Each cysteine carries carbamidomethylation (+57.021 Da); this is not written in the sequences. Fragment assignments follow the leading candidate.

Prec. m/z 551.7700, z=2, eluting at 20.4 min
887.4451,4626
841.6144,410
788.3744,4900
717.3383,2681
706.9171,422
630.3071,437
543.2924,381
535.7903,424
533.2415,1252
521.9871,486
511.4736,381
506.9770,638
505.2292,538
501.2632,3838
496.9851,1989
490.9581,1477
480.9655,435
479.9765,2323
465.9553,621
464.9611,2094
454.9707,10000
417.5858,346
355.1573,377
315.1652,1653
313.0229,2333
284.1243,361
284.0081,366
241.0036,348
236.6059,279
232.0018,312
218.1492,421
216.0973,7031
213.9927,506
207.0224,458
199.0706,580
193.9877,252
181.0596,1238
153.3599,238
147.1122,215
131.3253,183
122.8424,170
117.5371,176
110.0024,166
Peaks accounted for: 147.1122: y1 +K, 218.1492: y2 +A, 501.2632: y5 +PGE, 630.3071: y6 +E, 717.3383: y7 +S, 788.3744: y8 +A, 887.4451: y9 +V, 216.0973: b2 +SQ, 315.1652: b3 +V, 199.0706: b2-NH3, 284.1243: int(EPG), 355.1573: int(PGEA)
Plausible peptides:
#1 SQVASEPGEAK | 99%
Mods: none
Precursor error: -4.3 ppm
Share of listed intensity explained: 46%
Cleavages seen: 7 of 10
Protein's organism: Homo sapiens

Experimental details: Sample source (organism): Homo sapiens. The peptide ions were fragmented by HCD.